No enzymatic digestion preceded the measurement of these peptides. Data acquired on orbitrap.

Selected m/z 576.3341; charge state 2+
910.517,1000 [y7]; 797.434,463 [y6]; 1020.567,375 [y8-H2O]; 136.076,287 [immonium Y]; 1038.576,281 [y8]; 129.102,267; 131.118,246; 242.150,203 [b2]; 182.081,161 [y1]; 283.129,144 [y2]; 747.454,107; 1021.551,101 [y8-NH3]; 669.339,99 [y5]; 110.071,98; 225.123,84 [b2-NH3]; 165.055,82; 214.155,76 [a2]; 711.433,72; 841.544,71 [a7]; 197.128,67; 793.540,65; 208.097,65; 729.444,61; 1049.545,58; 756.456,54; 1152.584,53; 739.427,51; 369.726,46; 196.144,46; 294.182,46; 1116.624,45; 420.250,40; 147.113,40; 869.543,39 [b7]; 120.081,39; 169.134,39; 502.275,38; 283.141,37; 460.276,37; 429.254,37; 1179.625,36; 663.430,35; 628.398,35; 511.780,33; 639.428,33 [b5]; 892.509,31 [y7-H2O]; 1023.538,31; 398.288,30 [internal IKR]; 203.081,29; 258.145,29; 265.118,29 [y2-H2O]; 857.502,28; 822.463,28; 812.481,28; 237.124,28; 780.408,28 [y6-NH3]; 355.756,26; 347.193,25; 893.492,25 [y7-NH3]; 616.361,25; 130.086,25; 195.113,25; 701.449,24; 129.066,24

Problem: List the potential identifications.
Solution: IQIKRVMTY
Confidence: very strong
Next best: none

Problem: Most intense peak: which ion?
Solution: It is y7 at m/z 910.517: the last 7 residues (IKRVMTY), charge 1+.

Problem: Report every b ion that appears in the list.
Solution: b2, b5 and b7.

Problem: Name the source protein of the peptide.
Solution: Intraflagellar transport protein 43 homolog (IFT43, Q96FT9), residues 124 to 132.